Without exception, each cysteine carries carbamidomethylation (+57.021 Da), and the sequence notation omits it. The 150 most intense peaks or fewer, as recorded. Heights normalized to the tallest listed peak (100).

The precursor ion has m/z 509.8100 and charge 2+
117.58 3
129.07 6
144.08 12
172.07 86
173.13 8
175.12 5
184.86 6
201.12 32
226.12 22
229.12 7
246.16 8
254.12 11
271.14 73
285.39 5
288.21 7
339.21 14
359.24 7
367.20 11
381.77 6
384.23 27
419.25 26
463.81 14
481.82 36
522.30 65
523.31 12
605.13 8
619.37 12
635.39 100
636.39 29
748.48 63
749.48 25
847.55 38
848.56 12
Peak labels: 144.08 = a1 | 172.07 = b1 | 175.12 = y1 | 246.16 = y2 | 254.12 = b2-NH3 | 271.14 = b2 | 359.24 = y3 | 367.20 = b3-NH3 | 384.23 = b3 | 522.30 = y4 | 523.31 = y4 M+1 | 635.39 = y5 | 636.39 = y5 M+1 | 748.48 = y6 | 749.48 = y6 M+1 | 847.55 = y7
Putative IDs:
  [+43.0058]-QVLIYLAR	0.90
Modifications: carbamylation on the N-terminus
Calculated monoisotopic mass: 1017.5971 Da
Precursor error: +8.2 ppm
Cleavages seen: 7 of 7
Organism: Homo sapiens
Measured neutral mass: 1017.605 Da
Order not shown by the fragments: none

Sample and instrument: Species: Homo sapiens. The sample was digested using trypsin. Fragmented by HCD.